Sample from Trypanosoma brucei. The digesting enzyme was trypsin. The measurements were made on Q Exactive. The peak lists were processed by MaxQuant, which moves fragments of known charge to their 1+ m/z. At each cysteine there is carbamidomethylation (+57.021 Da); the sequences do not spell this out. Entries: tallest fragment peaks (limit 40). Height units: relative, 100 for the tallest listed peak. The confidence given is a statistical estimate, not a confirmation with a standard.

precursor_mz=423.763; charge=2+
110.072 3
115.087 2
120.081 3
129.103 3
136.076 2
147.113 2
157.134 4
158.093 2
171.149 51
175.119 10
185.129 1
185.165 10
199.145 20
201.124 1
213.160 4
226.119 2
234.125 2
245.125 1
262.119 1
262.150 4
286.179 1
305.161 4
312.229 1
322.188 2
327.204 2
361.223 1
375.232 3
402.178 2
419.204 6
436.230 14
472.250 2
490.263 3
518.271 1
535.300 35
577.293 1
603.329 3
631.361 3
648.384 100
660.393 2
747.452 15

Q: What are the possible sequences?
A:
#1 VVIVNFR - 99%

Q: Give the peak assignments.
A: y1 175.119, y2 322.188, y3 436.230, y4 535.300, y5 648.384, y6 747.452, b2 199.145, b3 312.229, y1-NH3 158.093, y2-NH3 305.161, y3-NH3 419.204, y4-NH3 518.271, y5-NH3 631.361, a2 171.149, internal-VI-CO 185.165, internal-VI 213.160, internal-NF-CO 234.125, internal-NF 262.119, internal-IVN 327.204, immonium F 120.081